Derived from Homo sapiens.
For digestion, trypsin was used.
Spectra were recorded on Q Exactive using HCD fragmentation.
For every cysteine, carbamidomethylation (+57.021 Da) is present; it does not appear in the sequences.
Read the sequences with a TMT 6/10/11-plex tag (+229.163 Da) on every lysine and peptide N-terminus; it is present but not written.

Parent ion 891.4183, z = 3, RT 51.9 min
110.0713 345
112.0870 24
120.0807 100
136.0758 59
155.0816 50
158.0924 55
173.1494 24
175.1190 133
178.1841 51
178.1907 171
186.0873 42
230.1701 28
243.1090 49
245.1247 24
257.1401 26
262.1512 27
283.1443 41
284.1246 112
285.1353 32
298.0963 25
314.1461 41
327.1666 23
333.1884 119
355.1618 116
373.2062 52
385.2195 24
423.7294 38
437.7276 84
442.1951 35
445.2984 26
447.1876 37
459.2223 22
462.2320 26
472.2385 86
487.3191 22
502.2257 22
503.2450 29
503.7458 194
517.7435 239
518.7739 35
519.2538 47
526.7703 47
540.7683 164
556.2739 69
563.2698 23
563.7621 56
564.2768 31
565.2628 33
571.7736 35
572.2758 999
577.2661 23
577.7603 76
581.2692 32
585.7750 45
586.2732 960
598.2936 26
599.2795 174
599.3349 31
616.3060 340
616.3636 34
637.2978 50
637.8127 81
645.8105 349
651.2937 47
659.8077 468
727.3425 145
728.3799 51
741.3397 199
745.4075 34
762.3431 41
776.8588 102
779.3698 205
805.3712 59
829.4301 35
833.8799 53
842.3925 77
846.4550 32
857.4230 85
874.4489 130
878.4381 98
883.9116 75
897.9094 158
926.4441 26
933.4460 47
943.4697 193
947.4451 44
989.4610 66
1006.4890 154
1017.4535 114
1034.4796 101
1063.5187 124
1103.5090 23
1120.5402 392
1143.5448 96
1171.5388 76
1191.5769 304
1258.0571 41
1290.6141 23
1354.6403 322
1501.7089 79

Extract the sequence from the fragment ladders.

For the precursor at m/z 891.4183 in charge state 3+, the neutral mass is 2671.233 Da.

y series, read from the C-terminus, beginning at water plus a proton (19.018):
y1 175.1190: +156.1012 = R
y2 262.1512: +87.0322 = S
y3 333.1884: +71.0372 = A
y4 462.2320: +129.0436 = E
y5 519.2538: +57.0218 = G
y6 616.3060: +97.0522 = P
y7 779.3698: +163.0638 = Y
y8 878.4381: +99.0683 = V
y9 1006.4890: +128.0509 = Q
y10 1063.5187: +57.0297 = G
y11 1120.5402: +57.0215 = G
y12 1191.5769: +71.0367 = A
y13 1354.6403: +163.0634 = Y
y14 1501.7089: +147.0686 = F
Delta (MH+ - last y): 1170.53 = a gap, left open

Here is the b series, read from the N-terminus and starting from a proton (1.007):
b2 487.3191: +486.3118 = possibly R + T, after taking off the terminal +229.16
b3 616.3636: +129.0445 = E
b4 745.4075: +129.0439 = E
b5 874.4489: +129.0414 = E
b6 1034.4796: +160.0307 = C(+57.02)
b7 1171.5388: +137.0592 = H

Together the steps give [486.3118]EEECHFYAGGQVYPGEASR, with each open stretch written as its mass.

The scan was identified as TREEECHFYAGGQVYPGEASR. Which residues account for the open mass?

486.3118 = [+229.1629]-TR (calculated 486.312)
The whole peptide comes to 2671.229 Da, against 2671.233 measured.

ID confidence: 99%
Fragment ions: 175.1190 -> y1, 262.1512 -> y2, 333.1884 -> y3, 462.2320 -> y4, 519.2538 -> y5, 616.3060 -> y6, 779.3698 -> y7, 878.4381 -> y8, 1006.4890 -> y9, 1063.5187 -> y10, 1120.5402 -> y11, 1191.5769 -> y12, 1354.6403 -> y13, 1501.7089 -> y14, 487.3191 -> b2, 616.3636 -> b3, 745.4075 -> b4, 373.2062 -> b4^2+, 874.4489 -> b5, 437.7276 -> b5^2+, 1034.4796 -> b6, 517.7435 -> b6^2+, 1171.5388 -> b7, 586.2732 -> b7^2+, 659.8077 -> b8^2+, 741.3397 -> b9^2+, 776.8588 -> b10^2+, 805.3712 -> b11^2+, 833.8799 -> b12^2+, 897.9094 -> b13^2+, 947.4451 -> b14^2+, 158.0924 -> y1-17, 245.1247 -> y2-17, 502.2257 -> y5-17, 598.2936 -> y6-18, 599.2795 -> y6-17, 762.3431 -> y7-17, 1103.5090 -> y11-17, 599.3349 -> b3-17, 728.3799 -> b4-17, 857.4230 -> b5-17, 1017.4535 -> b6-17, 577.2661 -> b7-18^2+, 577.7603 -> b7-17^2+, 651.2937 -> b8-17^2+, 846.4550 -> a5, 1143.5448 -> a7, 155.0816 -> internal-PG, 186.0873 -> internal-GQ, 243.1090 -> internal-GGQ, 257.1401 -> internal-HF-28, 284.1246 -> internal-PGE, 285.1353 -> internal-HF, 298.0963 -> internal-CH, 314.1461 -> internal-AGGQ, 355.1618 -> internal-PGEA, 442.1951 -> internal-PGEAS, 447.1876 -> internal-YPGE, 110.0713 -> immonium H, 112.0870 -> immonium R-17, 120.0807 -> immonium F, 136.0758 -> immonium Y, 230.1701 -> intact tag